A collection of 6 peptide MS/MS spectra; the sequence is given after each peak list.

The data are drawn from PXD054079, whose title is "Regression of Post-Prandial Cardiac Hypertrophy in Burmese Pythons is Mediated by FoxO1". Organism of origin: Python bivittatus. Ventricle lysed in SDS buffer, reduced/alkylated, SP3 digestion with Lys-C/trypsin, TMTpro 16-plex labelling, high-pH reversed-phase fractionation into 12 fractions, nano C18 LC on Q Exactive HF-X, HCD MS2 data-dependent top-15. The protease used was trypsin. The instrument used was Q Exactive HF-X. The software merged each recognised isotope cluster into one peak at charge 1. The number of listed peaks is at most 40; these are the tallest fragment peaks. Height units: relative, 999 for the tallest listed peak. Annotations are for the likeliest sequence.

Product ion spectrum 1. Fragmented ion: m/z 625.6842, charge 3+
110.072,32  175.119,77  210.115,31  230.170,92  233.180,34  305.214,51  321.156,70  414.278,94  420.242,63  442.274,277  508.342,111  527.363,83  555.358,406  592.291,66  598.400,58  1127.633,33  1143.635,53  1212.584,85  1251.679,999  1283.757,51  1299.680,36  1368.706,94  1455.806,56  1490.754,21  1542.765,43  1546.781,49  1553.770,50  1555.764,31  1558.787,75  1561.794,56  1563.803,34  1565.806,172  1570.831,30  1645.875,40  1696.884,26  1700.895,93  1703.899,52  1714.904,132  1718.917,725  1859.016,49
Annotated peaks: 508.342 is y2 | 1283.757 is y6 | 1455.806 is y8 | 420.242 is b1 | 592.291 is b3 | 305.214 is whole tag
Proposed sequence: (tmtpro)-DGDK(tmtpro)NNDGK(tmtpro)
Estimated probability: 0.90
Other possibilities: none close
Explained intensity: 9% | Protein: Calglandulin (TNNC1, A0A9F2R9L1) | Measured neutral mass: 1874.031 Da

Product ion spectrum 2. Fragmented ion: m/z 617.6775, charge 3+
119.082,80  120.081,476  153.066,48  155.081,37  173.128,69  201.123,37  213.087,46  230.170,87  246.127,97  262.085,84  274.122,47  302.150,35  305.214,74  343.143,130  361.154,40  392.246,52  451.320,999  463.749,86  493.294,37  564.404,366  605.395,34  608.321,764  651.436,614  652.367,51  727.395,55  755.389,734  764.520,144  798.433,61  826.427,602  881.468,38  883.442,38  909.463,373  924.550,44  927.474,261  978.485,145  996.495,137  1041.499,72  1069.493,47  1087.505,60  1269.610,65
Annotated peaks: 451.320 is y1 | 564.404 is y2 | 651.436 is y3 | 764.520 is y4 | 924.550 is y5 | 392.246 is b1 | 493.294 is b2 | 608.321 is b3 | 755.389 is b4 | 826.427 is b5 | 927.474 is b6 | 1087.505 is b7 | 909.463 is b6-H2O | 1069.493 is b7-H2O | 1269.610 is b9-H2O | 727.395 is a4 | 798.433 is a5 | 173.128 is internal LS-CO | 201.123 is internal LS | 246.127 is internal C(cam)L-CO | 262.085 is internal TC(cam) | 274.122 is internal C(cam)L | 343.143 is internal C(cam)LS-H2O | 361.154 is internal C(cam)LS | 120.081 is imm(F) | 305.214 is whole tag
Proposed sequence: (tmtpro)-STDFATC(cam)LSIK(tmtpro)
Estimated probability: 0.99
Other possibilities: none close
Explained intensity: 87% | Protein: Titin (TTN, A0A9F5I8Y1) | Measured neutral mass: 1850.011 Da

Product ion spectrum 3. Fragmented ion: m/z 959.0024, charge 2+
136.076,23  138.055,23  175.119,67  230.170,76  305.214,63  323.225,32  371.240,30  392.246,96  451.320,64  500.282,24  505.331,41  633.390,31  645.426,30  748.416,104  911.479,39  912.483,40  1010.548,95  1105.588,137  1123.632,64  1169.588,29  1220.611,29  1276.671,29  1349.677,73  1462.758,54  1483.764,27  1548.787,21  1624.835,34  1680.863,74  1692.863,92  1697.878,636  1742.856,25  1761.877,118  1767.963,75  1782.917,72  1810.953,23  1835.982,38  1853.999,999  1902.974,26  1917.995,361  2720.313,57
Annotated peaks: 175.119 is y1 | 1169.588 is y9 | 392.246 is b1 | 505.331 is b2 | 633.390 is b4 | 748.416 is b5 | 911.479 is b6 | 1010.548 is b7 | 1123.632 is b8 | 371.240 is y3-CH4SO | 500.282 is y4-CH4SO | 1105.588 is y9-CH4SO | 1220.611 is y10-CH4SO | 136.076 is imm(Y) | 305.214 is whole tag | 912.483 is b6 13C
Proposed sequence: (tmtpro)-SLGADYVITEEM(ox)LR
Estimated probability: 0.99
Other possibilities: none close
Explained intensity: 23% | Protein: Enoyl-[acyl-carrier-protein] reductase, mitochondrial (MECR, A0A9F2NIH0) | Measured neutral mass: 1915.990 Da

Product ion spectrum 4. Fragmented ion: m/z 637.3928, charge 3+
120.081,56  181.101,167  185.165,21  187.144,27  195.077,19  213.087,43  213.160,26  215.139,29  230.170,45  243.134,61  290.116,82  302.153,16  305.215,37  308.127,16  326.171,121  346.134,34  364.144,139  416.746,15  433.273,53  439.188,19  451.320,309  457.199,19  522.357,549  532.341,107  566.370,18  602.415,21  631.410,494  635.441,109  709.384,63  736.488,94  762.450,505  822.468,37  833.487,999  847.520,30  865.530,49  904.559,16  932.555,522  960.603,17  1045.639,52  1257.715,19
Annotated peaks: 451.320 is y1 | 522.357 is y2 | 635.441 is y3 | 736.488 is y4 | 865.530 is y5 | 433.273 is b1 | 532.341 is b2 | 631.410 is b3 | 762.450 is b4 | 833.487 is b5 | 932.555 is b6 | 1045.639 is b7 | 847.520 is y5-H2O | 960.603 is y6-H2O | 1257.715 is b9-H2O | 904.559 is a6 | 185.165 is internal VL-CO | 187.144 is internal TL-CO | 213.160 is internal VL | 215.139 is internal TL | 243.134 is internal LE | 302.153 is internal VMA | 305.215 is whole tag
Proposed sequence: (tmtpro)-QVVMAVLETLAK(tmtpro)
Estimated probability: 0.99
Other possibilities: none close
Explained intensity: 82% | Protein: Importin-4 (IPO4, A0A9F2R5M3) | Measured neutral mass: 1909.157 Da

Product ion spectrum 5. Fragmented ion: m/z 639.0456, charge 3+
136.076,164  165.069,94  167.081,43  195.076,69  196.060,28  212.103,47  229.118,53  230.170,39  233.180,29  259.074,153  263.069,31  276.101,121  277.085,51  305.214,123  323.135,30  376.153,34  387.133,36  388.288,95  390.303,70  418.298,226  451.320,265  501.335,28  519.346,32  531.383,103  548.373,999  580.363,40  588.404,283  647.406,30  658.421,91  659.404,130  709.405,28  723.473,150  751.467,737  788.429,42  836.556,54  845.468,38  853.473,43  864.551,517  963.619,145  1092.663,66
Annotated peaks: 451.320 is y1 | 548.373 is y2 | 418.298 is b1 | 531.383 is b2 | 588.404 is b3 | 751.467 is b4 | 864.551 is b5 | 963.619 is b6 | 1092.663 is b7 | 658.421 is y3-H2O | 659.404 is y3-NH3 | 390.303 is a1 | 723.473 is a4 | 836.556 is a5 | 229.118 is internal VE | 259.074 is internal EM(ox)-H2O | 276.101 is internal M(ox)Q | 277.085 is internal EM(ox) | 376.153 is internal VEM(ox) | 136.076 is imm(Y) | 305.214 is whole tag
Proposed sequence: (tmtpro)-ILGYIVEM(ox)QPK(tmtpro)
Estimated probability: 0.99
Other possibilities: none close
Explained intensity: 85% | Protein: Titin (TTN, A0A9F5I8Y1) | Measured neutral mass: 1914.115 Da

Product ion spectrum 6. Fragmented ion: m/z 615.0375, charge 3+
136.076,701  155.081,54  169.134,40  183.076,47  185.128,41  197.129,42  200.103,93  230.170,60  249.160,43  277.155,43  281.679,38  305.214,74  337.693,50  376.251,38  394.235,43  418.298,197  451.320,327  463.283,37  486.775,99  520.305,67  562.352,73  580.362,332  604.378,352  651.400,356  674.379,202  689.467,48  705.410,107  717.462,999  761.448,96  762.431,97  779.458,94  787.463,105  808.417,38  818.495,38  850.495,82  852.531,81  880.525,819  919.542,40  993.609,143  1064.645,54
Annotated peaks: 451.320 is y1 | 580.362 is y2 | 651.400 is y3 | 779.458 is y4 | 850.495 is y5 | 418.298 is b1 | 604.378 is b2 | 717.462 is b3 | 880.525 is b4 | 993.609 is b5 | 1064.645 is b6 | 562.352 is y2-H2O | 281.679 is y2-H2O++ | 761.448 is y4-H2O | 762.431 is y4-NH3 | 689.467 is a3 | 852.531 is a4 | 185.128 is internal LA | 200.103 is internal AQ | 249.160 is internal LY-CO | 277.155 is internal LY | 136.076 is imm(Y) | 305.214 is whole tag
Proposed sequence: (tmtpro)-LWLYLAQAEK(tmtpro)
Estimated probability: 0.99
Other possibilities: none close
Explained intensity: 82% | Protein: Adenylosuccinate lyase (ADSL, A0A9F2N4Y3) | Measured neutral mass: 1842.091 Da